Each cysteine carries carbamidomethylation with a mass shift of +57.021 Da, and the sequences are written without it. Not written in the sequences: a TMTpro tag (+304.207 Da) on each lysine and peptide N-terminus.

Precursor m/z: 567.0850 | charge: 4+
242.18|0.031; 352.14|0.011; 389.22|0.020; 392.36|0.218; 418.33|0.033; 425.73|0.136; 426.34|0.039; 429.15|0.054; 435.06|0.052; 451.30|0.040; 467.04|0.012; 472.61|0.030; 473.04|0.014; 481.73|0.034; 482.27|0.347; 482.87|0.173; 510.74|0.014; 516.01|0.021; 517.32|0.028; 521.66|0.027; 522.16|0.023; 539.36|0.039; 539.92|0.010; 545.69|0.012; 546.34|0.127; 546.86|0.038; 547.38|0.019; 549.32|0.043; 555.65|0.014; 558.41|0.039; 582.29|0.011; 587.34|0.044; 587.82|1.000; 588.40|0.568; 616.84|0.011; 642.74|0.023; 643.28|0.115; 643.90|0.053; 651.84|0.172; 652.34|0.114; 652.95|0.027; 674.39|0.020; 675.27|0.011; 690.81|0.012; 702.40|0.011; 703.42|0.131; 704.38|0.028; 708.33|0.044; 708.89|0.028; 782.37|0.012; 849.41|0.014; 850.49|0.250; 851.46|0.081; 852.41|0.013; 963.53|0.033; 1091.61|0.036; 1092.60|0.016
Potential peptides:
* IVGEFLQPGGYHVLK	very high, 99%
PTMs: only the fixed ones
Elemental formula: C95[13C]14H171N21[15N]4O26
Monoisotopic mass: 2264.3178 Da
Mass error: -3.1 ppm
Share of listed intensity explained: 55%
Residues the ladder does not order: G3-E4, L6-Q7, G9-L14
Peak assignments: y8(2+) at 587.82, y5(2+) or b6(2+) at 482.27, b5 at 850.49, y8(3+) at 392.36, y9(2+) or b10(2+) at 651.84, b5(2+) at 425.73, b4 at 703.42, y10(2+) at 708.33, y1 at 451.30, y7(2+) at 539.36, b7 at 1091.61, b1 at 418.33, b4+i at 704.38, b2 at 517.32, b7+i at 1092.60

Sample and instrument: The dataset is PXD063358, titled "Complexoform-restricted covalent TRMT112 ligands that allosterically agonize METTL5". The sample was prepared from Homo sapiens. Conditions of this sample: strain: Ramos; material: cells; extract: streptavidin enrichment of probe-labelled proteins (protein-directed ABPP); method: TMT multiplex, MS3, Orbitrap; multiplexed conditions: DMSO or competitors FWG-1A, FWG-1B, FWG-2A, FWG-2B (50 µM, 3 h) followed by alkyne probes FWG-3A, FWG-3B, FWG-4A, FWG-4B (10 µM, 1 h); fraction: 10. Enzyme used for proteolysis: trypsin. MS2 fragmentation method: CID. The fragment scans are low resolution (about ±0.5 m/z).